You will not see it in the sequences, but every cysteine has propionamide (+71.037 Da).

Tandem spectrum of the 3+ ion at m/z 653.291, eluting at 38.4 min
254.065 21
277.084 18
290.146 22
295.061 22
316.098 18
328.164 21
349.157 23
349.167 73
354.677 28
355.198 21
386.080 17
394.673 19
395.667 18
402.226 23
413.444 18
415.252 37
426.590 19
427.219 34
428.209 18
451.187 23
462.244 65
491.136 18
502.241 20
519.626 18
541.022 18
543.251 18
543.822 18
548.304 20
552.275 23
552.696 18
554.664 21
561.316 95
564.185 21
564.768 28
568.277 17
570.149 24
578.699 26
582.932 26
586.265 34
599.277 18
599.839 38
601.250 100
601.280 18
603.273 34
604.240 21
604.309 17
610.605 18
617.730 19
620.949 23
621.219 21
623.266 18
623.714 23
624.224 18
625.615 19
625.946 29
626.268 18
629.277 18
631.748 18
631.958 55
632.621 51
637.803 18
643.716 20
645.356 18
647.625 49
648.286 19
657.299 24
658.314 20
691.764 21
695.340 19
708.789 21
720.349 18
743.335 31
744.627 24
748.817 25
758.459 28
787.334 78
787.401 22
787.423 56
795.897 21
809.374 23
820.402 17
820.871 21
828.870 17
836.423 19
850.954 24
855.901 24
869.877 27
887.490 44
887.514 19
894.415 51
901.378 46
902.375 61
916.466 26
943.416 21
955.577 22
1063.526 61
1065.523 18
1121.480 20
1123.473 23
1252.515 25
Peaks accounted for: none made
Top candidate: unidentified
Measured neutral mass: 1956.851 Da

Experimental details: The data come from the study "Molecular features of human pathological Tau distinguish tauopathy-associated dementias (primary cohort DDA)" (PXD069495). The sample derives from Homo sapiens. Sample details: material: cerebral cortex; clinical group: chronic traumatic encephalopathy; extract: sarkosyl-insoluble fraction. Protein cleavage by trypsin. Instrument: timsTOF Pro.